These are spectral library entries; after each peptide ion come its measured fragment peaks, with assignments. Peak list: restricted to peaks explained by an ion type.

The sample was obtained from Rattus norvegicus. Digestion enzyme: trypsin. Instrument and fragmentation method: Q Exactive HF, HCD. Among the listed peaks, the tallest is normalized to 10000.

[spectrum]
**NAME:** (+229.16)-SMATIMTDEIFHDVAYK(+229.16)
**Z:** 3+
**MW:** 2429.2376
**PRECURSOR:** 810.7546
102.0554[1148] (immonium E),104.0532[1334] (immonium M),110.0718[9218] (immonium H),120.0812[4466] (immonium F),136.0761[1882] (immonium Y),230.1706[8263] (cleaved tag),253.0951[2341] (int HD),285.1346[1348] (int FH)
346.1247[1379] (int TDE),376.2761[10000] (y1),400.1608[1779] (int FHD),481.2701[4856] (y6^2),539.3397[5628] (y2),554.8065[1315] (y7^2),610.3778[8925] (y3),620.3240[2573] (b4)
709.4478[6069] (y4),733.4137[5167] (b5),804.7582[1293] (prec-18^3),805.0945[2209] (prec-18^3 13C),824.4727[8363] (y5),861.4102[4456] (b13^2),864.4557[3252] (b6),961.5297[5274] (y6)
1080.5244[2958] (b8),1108.6006[2400] (y7),1209.5732[5381] (b9),1322.6536[3004] (b10),1469.7212[1764] (b11)
Conf.: 99%

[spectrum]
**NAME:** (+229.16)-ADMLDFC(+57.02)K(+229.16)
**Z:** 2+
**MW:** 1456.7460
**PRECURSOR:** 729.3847
120.0812[4407] (immonium F),133.0426[1068] (immonium C(cam)),230.1707[10000] (cleaved tag),301.2066[1122] (b1),376.2769[5103] (y1),416.2348[4302] (b2),536.3012[1315] (y2),547.2745[1227] (b3)
660.3471[1175] (b4),683.3767[4302] (y3),775.3877[4647] (b5),798.3933[1181] (y4),1042.5170[1320] (y6),1157.5347[840] (y7)
Conf.: 99%

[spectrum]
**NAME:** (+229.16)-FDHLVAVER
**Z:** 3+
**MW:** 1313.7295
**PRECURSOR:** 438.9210
110.0718[9272] (immonium H),112.0872[386] (immonium R-17),120.0812[3496] (immonium F),143.1178[458] (int VA-28),158.0925[778] (y1-17),171.1132[1005] (int VA),175.1192[4346] (y1),185.1655[949] (int LV-28)
201.1235[282] (int VE-28),213.1602[304] (int LV),229.1191[396] (int VE),230.1709[1768] (cleaved tag),270.1818[262] (int VAV),287.1349[1074] (y2-17),304.1615[428] (y2),306.1627[349] (b3-18^2)
315.1664[5093] (b3^2),371.7082[1091] (b4^2),377.2357[519] (b1),386.2025[441] (y3-17),403.2306[1085] (y3),421.2433[250] (b5^2),457.2430[385] (y4-17),474.2681[7114] (y4)
492.2662[10000] (b2),556.3122[310] (y5-17),573.3363[8521] (y5),601.3310[1731] (a3),611.3142[783] (b3-18),629.3259[7681] (b3),686.4205[1917] (y6),742.4094[331] (b4)
Conf.: 90%

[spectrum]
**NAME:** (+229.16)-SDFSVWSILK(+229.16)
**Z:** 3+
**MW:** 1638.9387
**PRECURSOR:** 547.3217
120.0812[5103] (immonium F),159.0919[6104] (immonium W),173.1292[988] (int SI-28),201.1240[494] (int SI),230.1705[2649] (cleaved tag),376.2761[10000] (y1),432.2274[754] (b2),489.3606[7510] (y2)
579.2961[725] (b3),602.4487[1434] (y3),648.3212[1360] (b4-18),666.3300[3218] (b4),689.4775[2233] (y4),737.4009[673] (a5),747.3896[735] (b5-18),765.4003[3982] (b5)
875.5516[441] (y5),1020.4916[1439] (b7-18),1038.5084[494] (b7)
Conf.: 99%

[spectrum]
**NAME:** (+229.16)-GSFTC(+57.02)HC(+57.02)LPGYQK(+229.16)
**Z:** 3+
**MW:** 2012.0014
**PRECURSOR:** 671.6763
110.0718[4657] (immonium H),133.0433[1197] (immonium C(cam)),136.0761[394] (immonium Y),155.0812[402] (int PG),230.1706[2735] (cleaved tag),298.0982[299] (int C(+57.02)H),376.2765[2164] (y1),411.2399[1898] (y5^2)
460.2194[2287] (b6^2),504.3352[1397] (y2),521.2936[358] (b3),540.2344[4609] (b7^2),596.7750[1028] (b8^2),604.3325[294] (b4-18),622.3400[829] (b4),667.4014[835] (y3)
724.4205[1813] (y4),754.3724[580] (a5),782.3722[3137] (b5),804.4477[317] (y5-17),821.4737[10000] (y5),919.4299[939] (b6),934.5574[1022] (y6),1079.4603[482] (b7)
1094.5874[543] (y7),1192.5507[315] (b8)
Conf.: 99%

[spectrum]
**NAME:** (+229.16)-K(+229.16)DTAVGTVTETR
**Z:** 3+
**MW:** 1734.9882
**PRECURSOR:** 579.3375
112.0875[1587] (immonium R-17),158.0930[1342] (y1-17),175.1192[7645] (y1),228.1345[2773] (int AVG),230.1711[4973] (cleaved tag),259.1417[1036] (y2-17),276.1664[10000] (y2),351.7315[6921] (b2^2)
402.2572[1563] (b3^2),437.7773[2091] (b4^2),487.3063[2312] (b5^2),515.8264[1220] (b6^2),566.3431[2825] (b7^2),573.3410[1504] (prec-18^3),615.8830[1847] (b8^2),657.4000[1064] (b9-18^2)
666.4058[1681] (b9^2),721.9229[1417] (b10-18^2),730.9211[3261] (b10^2),763.3949[2473] (y7),1034.5454[2823] (y10)
Conf.: 99%